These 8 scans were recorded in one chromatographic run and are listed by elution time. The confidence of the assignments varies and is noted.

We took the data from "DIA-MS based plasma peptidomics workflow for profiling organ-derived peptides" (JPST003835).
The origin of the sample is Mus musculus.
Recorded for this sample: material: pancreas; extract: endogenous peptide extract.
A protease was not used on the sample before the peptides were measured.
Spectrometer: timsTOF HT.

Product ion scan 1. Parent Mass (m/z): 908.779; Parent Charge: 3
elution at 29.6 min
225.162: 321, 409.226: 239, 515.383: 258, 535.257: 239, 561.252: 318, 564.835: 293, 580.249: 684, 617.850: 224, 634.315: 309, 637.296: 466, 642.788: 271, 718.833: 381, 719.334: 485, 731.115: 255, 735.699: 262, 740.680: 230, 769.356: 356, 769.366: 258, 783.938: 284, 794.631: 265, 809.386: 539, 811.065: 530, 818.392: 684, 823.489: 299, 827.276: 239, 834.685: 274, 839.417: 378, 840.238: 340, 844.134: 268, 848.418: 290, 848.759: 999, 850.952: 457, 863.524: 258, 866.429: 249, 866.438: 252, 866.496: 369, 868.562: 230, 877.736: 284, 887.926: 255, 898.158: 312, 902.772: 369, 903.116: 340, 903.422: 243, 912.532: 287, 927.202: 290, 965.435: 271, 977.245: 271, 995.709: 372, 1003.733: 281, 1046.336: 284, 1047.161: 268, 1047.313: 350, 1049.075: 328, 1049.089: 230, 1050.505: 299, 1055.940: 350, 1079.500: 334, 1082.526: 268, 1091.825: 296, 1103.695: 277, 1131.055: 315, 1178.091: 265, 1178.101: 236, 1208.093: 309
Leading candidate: (+42.01)-SGGKYVDSEGHLYTVPIREQGNIY, 0.60
Interpreted peaks:
225.162: 321 = unassigned, 409.226: 239 = unassigned, 515.383: 258 = unassigned, 535.257: 239 = b5, 561.252: 318 = unassigned, 564.835: 293 = unassigned, 580.249: 684 = b11 2+, 617.850: 224 = unassigned, 634.315: 309 = b6, 637.296: 466 = unassigned, 642.788: 271 = unassigned, 718.833: 381 = unassigned, 719.334: 485 = unassigned, 731.115: 255 = unassigned, 735.699: 262 = unassigned, 740.680: 230 = unassigned, 769.356: 356 = unassigned, 769.366: 258 = unassigned, 783.938: 284 = unassigned, 794.631: 265 = unassigned, 809.386: 539 = b15-H2O 2+, 811.065: 530 = unassigned, 818.392: 684 = b15 2+, 823.489: 299 = unassigned, 827.276: 239 = unassigned, 834.685: 274 = unassigned, 839.417: 378 = unassigned, 840.238: 340 = unassigned, 844.134: 268 = unassigned, 848.418: 290 = unassigned, 848.759: 999 = unassigned, 850.952: 457 = unassigned, 863.524: 258 = unassigned, 866.429: 249 = unassigned, 866.438: 252 = unassigned, 866.496: 369 = unassigned, 868.562: 230 = unassigned, 877.736: 284 = unassigned, 887.926: 255 = unassigned, 898.158: 312 = unassigned, 902.772: 369 = precursor-H2O 3+, 903.116: 340 = precursor-NH3 3+, 903.422: 243 = unassigned, 912.532: 287 = unassigned, 927.202: 290 = unassigned, 965.435: 271 = b9, 977.245: 271 = unassigned, 995.709: 372 = unassigned, 1003.733: 281 = unassigned, 1046.336: 284 = unassigned, 1047.161: 268 = unassigned, 1047.313: 350 = unassigned, 1049.075: 328 = unassigned, 1049.089: 230 = unassigned, 1050.505: 299 = unassigned, 1055.940: 350 = unassigned, 1079.500: 334 = unassigned, 1082.526: 268 = unassigned, 1091.825: 296 = unassigned, 1103.695: 277 = unassigned, 1131.055: 315 = unassigned, 1178.091: 265 = unassigned, 1178.101: 236 = unassigned, 1208.093: 309 = unassigned

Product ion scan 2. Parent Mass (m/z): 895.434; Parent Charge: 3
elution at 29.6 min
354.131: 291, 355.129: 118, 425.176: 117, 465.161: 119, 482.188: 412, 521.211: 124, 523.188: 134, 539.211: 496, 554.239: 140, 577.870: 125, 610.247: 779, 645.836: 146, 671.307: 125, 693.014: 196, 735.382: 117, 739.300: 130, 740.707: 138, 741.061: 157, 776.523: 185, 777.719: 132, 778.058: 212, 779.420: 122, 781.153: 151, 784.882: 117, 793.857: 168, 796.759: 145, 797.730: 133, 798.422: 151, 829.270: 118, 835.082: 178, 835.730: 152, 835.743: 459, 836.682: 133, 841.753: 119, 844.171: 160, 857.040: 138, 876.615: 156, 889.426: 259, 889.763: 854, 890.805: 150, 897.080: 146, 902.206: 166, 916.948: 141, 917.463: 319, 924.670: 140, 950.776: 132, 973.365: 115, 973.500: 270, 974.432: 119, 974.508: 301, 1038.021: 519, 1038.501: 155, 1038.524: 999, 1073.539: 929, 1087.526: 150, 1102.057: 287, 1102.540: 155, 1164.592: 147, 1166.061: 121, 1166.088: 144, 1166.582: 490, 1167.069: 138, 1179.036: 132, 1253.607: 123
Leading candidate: (+42.01)-MDHKPLLQERPPAYNLEAGQGDY, 0.80 / MDHK(+42.01)PLLQERPPAYNLEAGQGDY, 0.05
Positional isomers that this scan does not fully resolve.
Protein: Membrane protein BRI3 (Bri3, P28662)
Interpreted peaks, assuming the first:
354.131: 291 = y3, 355.129: 118 = unassigned, 425.176: 117 = unassigned, 465.161: 119 = y4-NH3, 482.188: 412 = y4, 521.211: 124 = unassigned, 523.188: 134 = unassigned, 539.211: 496 = y5, 554.239: 140 = b4, 577.870: 125 = unassigned, 610.247: 779 = y6, 645.836: 146 = b10 2+, 671.307: 125 = unassigned, 693.014: 196 = unassigned, 735.382: 117 = unassigned, 739.300: 130 = y7, 740.707: 138 = unassigned, 741.061: 157 = unassigned, 776.523: 185 = unassigned, 777.719: 132 = unassigned, 778.058: 212 = unassigned, 779.420: 122 = unassigned, 781.153: 151 = unassigned, 784.882: 117 = unassigned, 793.857: 168 = unassigned, 796.759: 145 = unassigned, 797.730: 133 = unassigned, 798.422: 151 = unassigned, 829.270: 118 = unassigned, 835.082: 178 = unassigned, 835.730: 152 = unassigned, 835.743: 459 = unassigned, 836.682: 133 = unassigned, 841.753: 119 = unassigned, 844.171: 160 = unassigned, 857.040: 138 = unassigned, 876.615: 156 = unassigned, 889.426: 259 = precursor-H2O 3+, 889.763: 854 = precursor-NH3 3+, 890.805: 150 = unassigned, 897.080: 146 = unassigned, 902.206: 166 = unassigned, 916.948: 141 = b15 2+, 917.463: 319 = unassigned, 924.670: 140 = unassigned, 950.776: 132 = unassigned, 973.365: 115 = unassigned, 973.500: 270 = b16 2+, 974.432: 119 = unassigned, 974.508: 301 = unassigned, 1038.021: 519 = b17 2+, 1038.501: 155 = unassigned, 1038.524: 999 = b17 2+ isotope, 1073.539: 929 = b18 2+, 1087.526: 150 = unassigned, 1102.057: 287 = b19 2+, 1102.540: 155 = unassigned, 1164.592: 147 = unassigned, 1166.061: 121 = unassigned, 1166.088: 144 = b20 2+, 1166.582: 490 = unassigned, 1167.069: 138 = unassigned, 1179.036: 132 = unassigned, 1253.607: 123 = unassigned

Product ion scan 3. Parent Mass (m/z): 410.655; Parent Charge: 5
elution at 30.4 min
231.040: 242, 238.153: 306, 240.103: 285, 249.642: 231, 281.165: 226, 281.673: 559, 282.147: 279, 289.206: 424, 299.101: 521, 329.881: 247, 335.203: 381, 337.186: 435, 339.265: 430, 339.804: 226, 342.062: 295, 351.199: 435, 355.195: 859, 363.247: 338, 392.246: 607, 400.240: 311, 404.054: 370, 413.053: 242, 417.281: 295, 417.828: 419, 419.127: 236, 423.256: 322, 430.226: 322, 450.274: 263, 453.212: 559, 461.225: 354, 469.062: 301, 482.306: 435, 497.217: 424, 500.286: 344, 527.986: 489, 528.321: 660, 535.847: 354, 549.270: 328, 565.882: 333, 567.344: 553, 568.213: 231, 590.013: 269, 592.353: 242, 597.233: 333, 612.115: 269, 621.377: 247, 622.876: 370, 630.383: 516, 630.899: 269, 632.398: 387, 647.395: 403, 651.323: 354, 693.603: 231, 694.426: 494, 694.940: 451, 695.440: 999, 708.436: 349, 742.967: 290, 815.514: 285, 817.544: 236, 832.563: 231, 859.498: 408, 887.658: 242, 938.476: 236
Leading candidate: PAVSLPPKENALFKRILR, 0.90
PTMs: none; Monoisotopic mass: 2048.2259 Da; Protein: N-alpha-acetyltransferase 15, NatA auxiliary subunit (Naa15, Q80UM3); Order not shown by the fragments: P1-S4, E9-L12, F13-R18
Interpreted peaks:
231.040: 242 = unassigned, 238.153: 306 = unassigned, 240.103: 285 = unassigned, 249.642: 231 = unassigned, 281.165: 226 = unassigned, 281.673: 559 = unassigned, 282.147: 279 = unassigned, 289.206: 424 = unassigned, 299.101: 521 = unassigned, 329.881: 247 = unassigned, 335.203: 381 = unassigned, 337.186: 435 = b4-H2O, 339.265: 430 = unassigned, 339.804: 226 = unassigned, 342.062: 295 = unassigned, 351.199: 435 = unassigned, 355.195: 859 = b4, 363.247: 338 = unassigned, 392.246: 607 = unassigned, 400.240: 311 = unassigned, 404.054: 370 = unassigned, 413.053: 242 = unassigned, 417.281: 295 = unassigned, 417.828: 419 = unassigned, 419.127: 236 = unassigned, 423.256: 322 = unassigned, 430.226: 322 = unassigned, 450.274: 263 = b5-H2O, 453.212: 559 = unassigned, 461.225: 354 = unassigned, 469.062: 301 = unassigned, 482.306: 435 = unassigned, 497.217: 424 = unassigned, 500.286: 344 = unassigned, 527.986: 489 = y13 3+, 528.321: 660 = y13 3+ isotope, 535.847: 354 = unassigned, 549.270: 328 = unassigned, 565.882: 333 = unassigned, 567.344: 553 = unassigned, 568.213: 231 = unassigned, 590.013: 269 = unassigned, 592.353: 242 = unassigned, 597.233: 333 = unassigned, 612.115: 269 = unassigned, 621.377: 247 = y10-H2O 2+, 622.876: 370 = unassigned, 630.383: 516 = y10 2+, 630.899: 269 = unassigned, 632.398: 387 = unassigned, 647.395: 403 = unassigned, 651.323: 354 = unassigned, 693.603: 231 = unassigned, 694.426: 494 = y11 2+, 694.940: 451 = unassigned, 695.440: 999 = unassigned, 708.436: 349 = unassigned, 742.967: 290 = y12 2+, 815.514: 285 = y6-NH3, 817.544: 236 = unassigned, 832.563: 231 = y6, 859.498: 408 = unassigned, 887.658: 242 = unassigned, 938.476: 236 = unassigned

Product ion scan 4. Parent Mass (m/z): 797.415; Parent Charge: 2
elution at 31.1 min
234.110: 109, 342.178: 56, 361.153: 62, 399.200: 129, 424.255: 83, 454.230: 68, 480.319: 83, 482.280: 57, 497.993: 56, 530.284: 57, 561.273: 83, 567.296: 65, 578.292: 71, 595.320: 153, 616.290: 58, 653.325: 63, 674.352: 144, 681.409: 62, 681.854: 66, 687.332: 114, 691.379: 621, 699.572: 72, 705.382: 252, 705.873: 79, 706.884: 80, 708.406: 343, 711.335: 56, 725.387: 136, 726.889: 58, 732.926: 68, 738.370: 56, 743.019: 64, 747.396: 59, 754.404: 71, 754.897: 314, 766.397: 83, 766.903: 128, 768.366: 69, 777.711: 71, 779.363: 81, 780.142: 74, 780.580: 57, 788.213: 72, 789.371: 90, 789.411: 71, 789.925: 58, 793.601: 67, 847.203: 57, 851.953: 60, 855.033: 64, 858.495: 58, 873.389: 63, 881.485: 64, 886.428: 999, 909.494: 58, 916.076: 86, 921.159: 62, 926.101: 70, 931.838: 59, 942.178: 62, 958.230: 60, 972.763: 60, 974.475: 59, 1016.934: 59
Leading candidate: NNLGPVLPPTNVGSNT, 0.90
PTMs: none; Monoisotopic mass: 1592.8158 Da; Protein: Islet amyloid polypeptide (Iapp, P12968); Order not shown by the fragments: N1-L3, P5-V6, P9-S14, N15-T16
Interpreted peaks:
234.110: 109 = y2, 342.178: 56 = b3, 361.153: 62 = unassigned, 399.200: 129 = b4, 424.255: 83 = unassigned, 454.230: 68 = unassigned, 480.319: 83 = unassigned, 482.280: 57 = unassigned, 497.993: 56 = unassigned, 530.284: 57 = unassigned, 561.273: 83 = unassigned, 567.296: 65 = unassigned, 578.292: 71 = b6-NH3, 595.320: 153 = b6, 616.290: 58 = unassigned, 653.325: 63 = unassigned, 674.352: 144 = unassigned, 681.409: 62 = unassigned, 681.854: 66 = unassigned, 687.332: 114 = unassigned, 691.379: 621 = b7-NH3, 699.572: 72 = unassigned, 705.382: 252 = unassigned, 705.873: 79 = unassigned, 706.884: 80 = unassigned, 708.406: 343 = b7, 711.335: 56 = unassigned, 725.387: 136 = unassigned, 726.889: 58 = unassigned, 732.926: 68 = unassigned, 738.370: 56 = unassigned, 743.019: 64 = unassigned, 747.396: 59 = unassigned, 754.404: 71 = unassigned, 754.897: 314 = unassigned, 766.397: 83 = unassigned, 766.903: 128 = unassigned, 768.366: 69 = unassigned, 777.711: 71 = unassigned, 779.363: 81 = unassigned, 780.142: 74 = unassigned, 780.580: 57 = unassigned, 788.213: 72 = unassigned, 789.371: 90 = y8, 789.411: 71 = unassigned, 789.925: 58 = unassigned, 793.601: 67 = unassigned, 847.203: 57 = unassigned, 851.953: 60 = unassigned, 855.033: 64 = unassigned, 858.495: 58 = unassigned, 873.389: 63 = unassigned, 881.485: 64 = unassigned, 886.428: 999 = y9, 909.494: 58 = unassigned, 916.076: 86 = unassigned, 921.159: 62 = unassigned, 926.101: 70 = unassigned, 931.838: 59 = unassigned, 942.178: 62 = unassigned, 958.230: 60 = unassigned, 972.763: 60 = unassigned, 974.475: 59 = unassigned, 1016.934: 59 = unassigned

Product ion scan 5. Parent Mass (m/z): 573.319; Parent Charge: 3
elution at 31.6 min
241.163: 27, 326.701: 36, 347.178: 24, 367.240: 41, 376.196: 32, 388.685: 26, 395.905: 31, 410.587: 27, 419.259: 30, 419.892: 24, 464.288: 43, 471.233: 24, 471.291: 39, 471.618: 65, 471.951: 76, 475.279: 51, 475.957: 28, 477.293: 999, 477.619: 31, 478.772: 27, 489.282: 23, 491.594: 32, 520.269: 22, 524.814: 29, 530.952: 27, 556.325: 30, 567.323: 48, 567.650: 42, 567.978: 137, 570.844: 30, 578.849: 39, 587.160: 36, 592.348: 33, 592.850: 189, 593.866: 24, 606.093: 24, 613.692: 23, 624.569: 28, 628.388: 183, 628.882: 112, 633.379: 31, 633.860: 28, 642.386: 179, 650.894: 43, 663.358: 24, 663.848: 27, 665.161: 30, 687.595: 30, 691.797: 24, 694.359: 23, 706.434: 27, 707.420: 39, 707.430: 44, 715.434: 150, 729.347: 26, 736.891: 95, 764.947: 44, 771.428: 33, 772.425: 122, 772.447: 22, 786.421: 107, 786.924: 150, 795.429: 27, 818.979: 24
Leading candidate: (+42.01)-MDPRKVSELRAFVK, 0.99
PTMs: acetylation on the N-terminus; Monoisotopic mass: 1716.9345 Da; Protein: Hsc70-interacting protein (St13, Q99L47); Order not shown by the fragments: M1-D2, P3-K5, S7-E8, L9-R10
Interpreted peaks:
241.163: 27 = unassigned, 326.701: 36 = unassigned, 347.178: 24 = unassigned, 367.240: 41 = y6 2+, 376.196: 32 = b6-H2O 2+, 388.685: 26 = unassigned, 395.905: 31 = unassigned, 410.587: 27 = unassigned, 419.259: 30 = unassigned, 419.892: 24 = unassigned, 464.288: 43 = y4, 471.233: 24 = unassigned, 471.291: 39 = unassigned, 471.618: 65 = unassigned, 471.951: 76 = unassigned, 475.279: 51 = y8 2+, 475.957: 28 = unassigned, 477.293: 999 = y12 3+, 477.619: 31 = unassigned, 478.772: 27 = unassigned, 489.282: 23 = unassigned, 491.594: 32 = unassigned, 520.269: 22 = unassigned, 524.814: 29 = y9 2+, 530.952: 27 = unassigned, 556.325: 30 = unassigned, 567.323: 48 = precursor-H2O 3+, 567.650: 42 = precursor-NH3 3+, 567.978: 137 = unassigned, 570.844: 30 = unassigned, 578.849: 39 = unassigned, 587.160: 36 = unassigned, 592.348: 33 = unassigned, 592.850: 189 = unassigned, 593.866: 24 = unassigned, 606.093: 24 = unassigned, 613.692: 23 = unassigned, 624.569: 28 = unassigned, 628.388: 183 = unassigned, 628.882: 112 = unassigned, 633.379: 31 = unassigned, 633.860: 28 = unassigned, 642.386: 179 = unassigned, 650.894: 43 = unassigned, 663.358: 24 = b11 2+, 663.848: 27 = unassigned, 665.161: 30 = unassigned, 687.595: 30 = unassigned, 691.797: 24 = unassigned, 694.359: 23 = unassigned, 706.434: 27 = y12-H2O 2+, 707.420: 39 = unassigned, 707.430: 44 = unassigned, 715.434: 150 = y12 2+, 729.347: 26 = unassigned, 736.891: 95 = b12 2+, 764.947: 44 = unassigned, 771.428: 33 = unassigned, 772.425: 122 = unassigned, 772.447: 22 = unassigned, 786.421: 107 = b13 2+, 786.924: 150 = b13 2+ isotope, 795.429: 27 = unassigned, 818.979: 24 = unassigned

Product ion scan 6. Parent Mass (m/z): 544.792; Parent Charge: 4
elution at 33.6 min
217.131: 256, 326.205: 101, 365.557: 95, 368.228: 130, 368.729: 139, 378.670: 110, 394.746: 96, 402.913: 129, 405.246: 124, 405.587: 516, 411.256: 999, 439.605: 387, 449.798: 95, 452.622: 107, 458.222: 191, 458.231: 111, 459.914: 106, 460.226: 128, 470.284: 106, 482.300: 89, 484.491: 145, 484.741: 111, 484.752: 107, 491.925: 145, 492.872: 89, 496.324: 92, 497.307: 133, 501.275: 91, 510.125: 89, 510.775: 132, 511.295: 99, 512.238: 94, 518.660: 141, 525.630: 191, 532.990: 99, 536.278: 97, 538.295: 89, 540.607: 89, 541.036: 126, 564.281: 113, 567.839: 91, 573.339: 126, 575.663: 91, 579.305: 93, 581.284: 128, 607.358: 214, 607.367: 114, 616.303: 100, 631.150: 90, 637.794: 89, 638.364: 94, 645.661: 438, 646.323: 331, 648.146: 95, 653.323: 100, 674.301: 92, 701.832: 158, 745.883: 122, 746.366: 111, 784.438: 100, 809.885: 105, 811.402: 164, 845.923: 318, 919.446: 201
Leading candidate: KLPFAEGLYHFYHNGLAKA, 0.90
PTMs: none; Monoisotopic mass: 2175.1265 Da; Protein: Neuroendocrine convertase 2 (Pcsk2, P21661); Order not shown by the fragments: K1-L2, G7-Y9, F11-H13, N14-A19
Interpreted peaks:
217.131: 256 = unassigned, 326.205: 101 = unassigned, 365.557: 95 = unassigned, 368.228: 130 = unassigned, 368.729: 139 = unassigned, 378.670: 110 = unassigned, 394.746: 96 = unassigned, 402.913: 129 = unassigned, 405.246: 124 = unassigned, 405.587: 516 = unassigned, 411.256: 999 = unassigned, 439.605: 387 = unassigned, 449.798: 95 = unassigned, 452.622: 107 = unassigned, 458.222: 191 = unassigned, 458.231: 111 = unassigned, 459.914: 106 = unassigned, 460.226: 128 = unassigned, 470.284: 106 = unassigned, 482.300: 89 = unassigned, 484.491: 145 = unassigned, 484.741: 111 = unassigned, 484.752: 107 = unassigned, 491.925: 145 = unassigned, 492.872: 89 = unassigned, 496.324: 92 = unassigned, 497.307: 133 = unassigned, 501.275: 91 = b9-H2O 2+, 510.125: 89 = unassigned, 510.775: 132 = y9 2+, 511.295: 99 = unassigned, 512.238: 94 = unassigned, 518.660: 141 = unassigned, 525.630: 191 = unassigned, 532.990: 99 = unassigned, 536.278: 97 = unassigned, 538.295: 89 = unassigned, 540.607: 89 = y14 3+, 541.036: 126 = unassigned, 564.281: 113 = y15 3+, 567.839: 91 = unassigned, 573.339: 126 = y6, 575.663: 91 = unassigned, 579.305: 93 = y10 2+, 581.284: 128 = unassigned, 607.358: 214 = unassigned, 607.367: 114 = unassigned, 616.303: 100 = unassigned, 631.150: 90 = unassigned, 637.794: 89 = unassigned, 638.364: 94 = unassigned, 645.661: 438 = y17 3+, 646.323: 331 = unassigned, 648.146: 95 = unassigned, 653.323: 100 = unassigned, 674.301: 92 = unassigned, 701.832: 158 = unassigned, 745.883: 122 = y13 2+, 746.366: 111 = unassigned, 784.438: 100 = unassigned, 809.885: 105 = unassigned, 811.402: 164 = unassigned, 845.923: 318 = y15 2+, 919.446: 201 = y16 2+

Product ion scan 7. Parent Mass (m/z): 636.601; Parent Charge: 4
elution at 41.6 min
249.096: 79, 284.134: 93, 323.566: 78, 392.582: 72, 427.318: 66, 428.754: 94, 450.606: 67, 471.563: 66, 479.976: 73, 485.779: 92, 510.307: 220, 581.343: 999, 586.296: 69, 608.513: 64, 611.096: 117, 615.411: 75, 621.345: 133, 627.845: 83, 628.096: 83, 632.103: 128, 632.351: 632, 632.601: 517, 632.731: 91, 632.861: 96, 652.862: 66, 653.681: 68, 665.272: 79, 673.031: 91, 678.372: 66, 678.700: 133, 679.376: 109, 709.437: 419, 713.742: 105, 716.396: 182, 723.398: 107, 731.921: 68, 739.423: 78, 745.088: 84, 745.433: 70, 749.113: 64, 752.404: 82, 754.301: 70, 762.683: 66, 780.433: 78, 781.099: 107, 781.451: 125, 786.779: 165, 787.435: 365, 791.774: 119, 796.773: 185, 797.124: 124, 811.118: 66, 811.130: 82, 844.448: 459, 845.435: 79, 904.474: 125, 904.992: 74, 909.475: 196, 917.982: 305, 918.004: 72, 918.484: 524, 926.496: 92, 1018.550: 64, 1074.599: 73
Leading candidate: NAFGRLSTSIRELQNFKALLQH, 0.90
PTMs: none; Monoisotopic mass: 2542.3768 Da; Protein: ERO1-like protein beta (Ero1b, Q8R2E9); Order not shown by the fragments: N1-A2, F3-L13
Interpreted peaks:
249.096: 79 = unassigned, 284.134: 93 = y2, 323.566: 78 = unassigned, 392.582: 72 = unassigned, 427.318: 66 = unassigned, 428.754: 94 = y7 2+, 450.606: 67 = unassigned, 471.563: 66 = unassigned, 479.976: 73 = unassigned, 485.779: 92 = y8 2+, 510.307: 220 = y4, 581.343: 999 = y5, 586.296: 69 = unassigned, 608.513: 64 = unassigned, 611.096: 117 = unassigned, 615.411: 75 = unassigned, 621.345: 133 = unassigned, 627.845: 83 = unassigned, 628.096: 83 = unassigned, 632.103: 128 = precursor-H2O 4+, 632.351: 632 = precursor-NH3 4+, 632.601: 517 = precursor-NH3 4+ isotope, 632.731: 91 = unassigned, 632.861: 96 = unassigned, 652.862: 66 = unassigned, 653.681: 68 = unassigned, 665.272: 79 = unassigned, 673.031: 91 = unassigned, 678.372: 66 = unassigned, 678.700: 133 = b18 3+, 679.376: 109 = unassigned, 709.437: 419 = y6, 713.742: 105 = unassigned, 716.396: 182 = b19 3+, 723.398: 107 = b13 2+, 731.921: 68 = unassigned, 739.423: 78 = unassigned, 745.088: 84 = unassigned, 745.433: 70 = unassigned, 749.113: 64 = unassigned, 752.404: 82 = unassigned, 754.301: 70 = unassigned, 762.683: 66 = unassigned, 780.433: 78 = unassigned, 781.099: 107 = unassigned, 781.451: 125 = unassigned, 786.779: 165 = y20 3+, 787.435: 365 = b14 2+, 791.774: 119 = unassigned, 796.773: 185 = b21 3+, 797.124: 124 = unassigned, 811.118: 66 = unassigned, 811.130: 82 = unassigned, 844.448: 459 = b15 2+, 845.435: 79 = unassigned, 904.474: 125 = unassigned, 904.992: 74 = unassigned, 909.475: 196 = b16-NH3 2+, 917.982: 305 = b16 2+, 918.004: 72 = unassigned, 918.484: 524 = b16 2+ isotope, 926.496: 92 = unassigned, 1018.550: 64 = unassigned, 1074.599: 73 = unassigned

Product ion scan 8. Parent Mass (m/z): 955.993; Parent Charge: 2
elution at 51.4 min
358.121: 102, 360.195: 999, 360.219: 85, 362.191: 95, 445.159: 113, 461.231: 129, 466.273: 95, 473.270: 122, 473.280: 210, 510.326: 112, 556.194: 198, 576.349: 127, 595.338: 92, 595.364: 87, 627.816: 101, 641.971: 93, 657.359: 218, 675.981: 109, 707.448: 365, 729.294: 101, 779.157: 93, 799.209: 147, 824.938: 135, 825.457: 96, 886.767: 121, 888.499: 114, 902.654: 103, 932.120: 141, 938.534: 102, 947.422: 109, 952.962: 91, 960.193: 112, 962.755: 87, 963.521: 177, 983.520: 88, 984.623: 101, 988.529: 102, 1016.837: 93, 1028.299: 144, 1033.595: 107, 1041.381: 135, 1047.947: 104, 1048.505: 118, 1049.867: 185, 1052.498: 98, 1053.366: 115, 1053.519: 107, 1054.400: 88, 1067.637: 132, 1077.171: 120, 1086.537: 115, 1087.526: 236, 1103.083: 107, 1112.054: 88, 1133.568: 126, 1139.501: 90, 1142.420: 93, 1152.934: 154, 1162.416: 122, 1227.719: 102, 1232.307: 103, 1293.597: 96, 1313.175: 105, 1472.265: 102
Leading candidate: (+42.01)-ADESETAVKLPAPSLPLM, 0.90
PTMs: acetylation on the N-terminus; Monoisotopic mass: 1909.9707 Da; Protein: Glycylpeptide N-tetradecanoyltransferase 1 (Nmt1, O70310); Order not shown by the fragments: A1-E3, E5-K9, P11-A12, P13-S14, L17-M18
Interpreted peaks:
358.121: 102 = b3, 360.195: 999 = y3, 360.219: 85 = unassigned, 362.191: 95 = unassigned, 445.159: 113 = b4, 461.231: 129 = unassigned, 466.273: 95 = unassigned, 473.270: 122 = unassigned, 473.280: 210 = y4, 510.326: 112 = unassigned, 556.194: 198 = b5-H2O, 576.349: 127 = unassigned, 595.338: 92 = unassigned, 595.364: 87 = unassigned, 627.816: 101 = b12 2+, 641.971: 93 = unassigned, 657.359: 218 = y6, 675.981: 109 = unassigned, 707.448: 365 = unassigned, 729.294: 101 = unassigned, 779.157: 93 = unassigned, 799.209: 147 = unassigned, 824.938: 135 = b16 2+, 825.457: 96 = y8, 886.767: 121 = unassigned, 888.499: 114 = unassigned, 902.654: 103 = unassigned, 932.120: 141 = unassigned, 938.534: 102 = y9, 947.422: 109 = unassigned, 952.962: 91 = unassigned, 960.193: 112 = unassigned, 962.755: 87 = unassigned, 963.521: 177 = unassigned, 983.520: 88 = unassigned, 984.623: 101 = unassigned, 988.529: 102 = unassigned, 1016.837: 93 = unassigned, 1028.299: 144 = unassigned, 1033.595: 107 = unassigned, 1041.381: 135 = unassigned, 1047.947: 104 = unassigned, 1048.505: 118 = unassigned, 1049.867: 185 = unassigned, 1052.498: 98 = unassigned, 1053.366: 115 = unassigned, 1053.519: 107 = unassigned, 1054.400: 88 = unassigned, 1067.637: 132 = unassigned, 1077.171: 120 = unassigned, 1086.537: 115 = b10, 1087.526: 236 = unassigned, 1103.083: 107 = unassigned, 1112.054: 88 = unassigned, 1133.568: 126 = unassigned, 1139.501: 90 = unassigned, 1142.420: 93 = unassigned, 1152.934: 154 = unassigned, 1162.416: 122 = unassigned, 1227.719: 102 = unassigned, 1232.307: 103 = unassigned, 1293.597: 96 = unassigned, 1313.175: 105 = unassigned, 1472.265: 102 = unassigned